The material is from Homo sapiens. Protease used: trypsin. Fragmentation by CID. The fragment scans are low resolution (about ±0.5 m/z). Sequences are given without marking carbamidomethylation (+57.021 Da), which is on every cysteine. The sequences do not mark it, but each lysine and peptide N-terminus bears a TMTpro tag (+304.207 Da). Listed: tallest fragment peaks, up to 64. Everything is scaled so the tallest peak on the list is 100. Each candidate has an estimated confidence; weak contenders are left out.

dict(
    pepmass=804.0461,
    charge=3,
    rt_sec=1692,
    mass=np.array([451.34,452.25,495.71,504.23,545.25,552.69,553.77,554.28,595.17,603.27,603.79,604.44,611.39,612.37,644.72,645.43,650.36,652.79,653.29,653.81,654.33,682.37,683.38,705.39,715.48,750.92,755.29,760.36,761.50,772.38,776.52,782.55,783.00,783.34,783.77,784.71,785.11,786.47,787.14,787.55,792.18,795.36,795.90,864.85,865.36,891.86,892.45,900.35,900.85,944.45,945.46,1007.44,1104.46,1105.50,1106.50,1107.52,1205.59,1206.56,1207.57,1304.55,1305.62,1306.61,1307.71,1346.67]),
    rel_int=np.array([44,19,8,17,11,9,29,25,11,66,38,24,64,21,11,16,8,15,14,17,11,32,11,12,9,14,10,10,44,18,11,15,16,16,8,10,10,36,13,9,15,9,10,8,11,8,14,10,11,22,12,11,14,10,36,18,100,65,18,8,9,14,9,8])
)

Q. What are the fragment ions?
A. 451.34 = y1 +K, 611.39 = y2 +C, 682.37 = y3 +A, 944.45 = y5 +DM[Oxidation], 1104.46 = y6 +C, 1304.55 = y8 +VT, 652.79 = y8^2+, 650.36 = b4, 892.45 = b6 +NQ, 1007.44 = b7 +D, 1106.50 = b8 +V, 553.77 = b8^2+, 603.27 = b9^2+ +V, 1306.61 = b10 +T, 653.81 = b10^2+, 865.36 = b13^2+ +CDM[Oxidation], 900.35 = b14^2+ +A, 782.55 = b12-18^2+, 1205.59 = y7 or b9, 612.37 = y2 iso1, 683.38 = y3 iso1, 945.46 = y5 iso1, 1105.50 = y6 iso1, 1107.52 = b8 iso1, 1307.71 = b10 iso1

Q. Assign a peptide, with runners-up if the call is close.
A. GSSNNQDVVTCDM[Oxidation]ACK
Confidence: 99%

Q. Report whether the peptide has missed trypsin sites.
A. No, none.

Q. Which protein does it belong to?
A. Transmembrane protein 214 (TMEM214, Q6NUQ4), residues 454 to 469.